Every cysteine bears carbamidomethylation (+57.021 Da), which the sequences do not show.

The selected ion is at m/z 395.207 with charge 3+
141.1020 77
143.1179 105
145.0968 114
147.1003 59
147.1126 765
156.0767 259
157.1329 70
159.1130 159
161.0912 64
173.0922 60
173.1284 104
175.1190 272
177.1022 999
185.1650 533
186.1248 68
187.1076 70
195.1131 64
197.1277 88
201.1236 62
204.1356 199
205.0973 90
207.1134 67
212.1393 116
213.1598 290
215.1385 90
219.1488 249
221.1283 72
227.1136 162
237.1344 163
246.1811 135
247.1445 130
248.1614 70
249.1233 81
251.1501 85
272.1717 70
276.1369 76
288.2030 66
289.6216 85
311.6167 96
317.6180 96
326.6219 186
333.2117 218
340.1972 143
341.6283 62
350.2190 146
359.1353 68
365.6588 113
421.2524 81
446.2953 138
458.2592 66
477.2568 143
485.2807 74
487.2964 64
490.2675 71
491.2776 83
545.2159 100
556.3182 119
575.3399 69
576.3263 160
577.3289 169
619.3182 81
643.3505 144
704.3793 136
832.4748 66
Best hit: GFM(ox)KEELSVK
Match confidence: 0.99
Runners-up: nothing close
Modifications: oxidation on M3
Elemental formula: C52H86N12O17S
Cleavages seen: 8 of 9
From protein: Cystathionine beta-synthase (Cbs, P32232)
Protein positions: 392-401
Protein's organism: Rattus norvegicus
Neutral mass: 1182.599 Da
Identified fragments:
147.1126: y1
177.1022: a2
205.0973: b2
215.1385: y4-NH3^2+
246.1811: y2
333.2117: y3
446.2953: y4
575.3399: y5
704.3793: y6
832.4748: y7

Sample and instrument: Species of origin: Rattus norvegicus. Sample conditions: strain: Sprague-Dawley; material: liver; treatment: disulfiram; dose: 100 mg/kg body weight; medium: standard diet; time: 12 weeks. The proteins had been digested by trypsin. Note that the data were acquired on Q Exactive with HCD fragmentation.